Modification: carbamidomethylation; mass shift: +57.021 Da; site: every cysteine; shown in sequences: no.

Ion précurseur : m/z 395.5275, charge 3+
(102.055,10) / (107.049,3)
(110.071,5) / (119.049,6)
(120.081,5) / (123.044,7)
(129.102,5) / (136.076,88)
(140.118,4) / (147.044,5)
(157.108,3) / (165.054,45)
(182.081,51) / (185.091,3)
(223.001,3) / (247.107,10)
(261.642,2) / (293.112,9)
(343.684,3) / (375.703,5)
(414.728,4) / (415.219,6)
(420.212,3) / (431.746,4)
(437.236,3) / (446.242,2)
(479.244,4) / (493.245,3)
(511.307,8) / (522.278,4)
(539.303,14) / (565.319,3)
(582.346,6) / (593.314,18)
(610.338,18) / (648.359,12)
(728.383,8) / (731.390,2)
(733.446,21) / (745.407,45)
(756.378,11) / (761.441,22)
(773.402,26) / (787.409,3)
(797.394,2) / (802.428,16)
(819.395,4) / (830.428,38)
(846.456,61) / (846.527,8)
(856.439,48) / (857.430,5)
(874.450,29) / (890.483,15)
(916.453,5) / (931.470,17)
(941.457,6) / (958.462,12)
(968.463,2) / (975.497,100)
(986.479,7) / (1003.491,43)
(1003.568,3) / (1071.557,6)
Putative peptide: RPREAYTEY - 99%
Mods: none; Molecular formula: C52H77N15O17; Mass error: -1.3 ppm; Intensity explained: 63%; Backbone bonds with an ion: 5 of 8; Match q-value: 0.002; Order not fixed by the main ion series: R1-E4
Ions assigned: 102.055 is immonium E, 136.076 is immonium Y, 182.081 is y1, 261.642 is b4-NH3 2+, 293.112 is y2-H2O, 493.245 is b8-H2O 2+, 511.307 is a4, 522.278 is b4-NH3, 539.303 is b4, 582.346 is a5, 593.314 is b5-NH3, 610.338 is b5, 745.407 is a6, 756.378 is b6-NH3, 773.402 is b6, 846.456 is a7, 856.439 is b7-H2O, 857.430 is b7-NH3, 874.450 is b7, 975.497 is a8, 1003.491 is b8

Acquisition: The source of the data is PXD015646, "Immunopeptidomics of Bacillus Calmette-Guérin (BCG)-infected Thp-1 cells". Sample details: organism: Homo sapiens infected with Mycobacterium bovis BCG; strain: THP-1; material: macrophage-like cells (PMA-differentiated); treatment: infection with BCG-GFP; extract: HLA class I-bound peptides (W6/32 immunoprecipitation); fraction: pooled even HPLC fractions. Was there a digestion step? No, the peptides were measured without protease treatment. Tandem mass spectra were obtained on Orbitrap Fusion Lumos.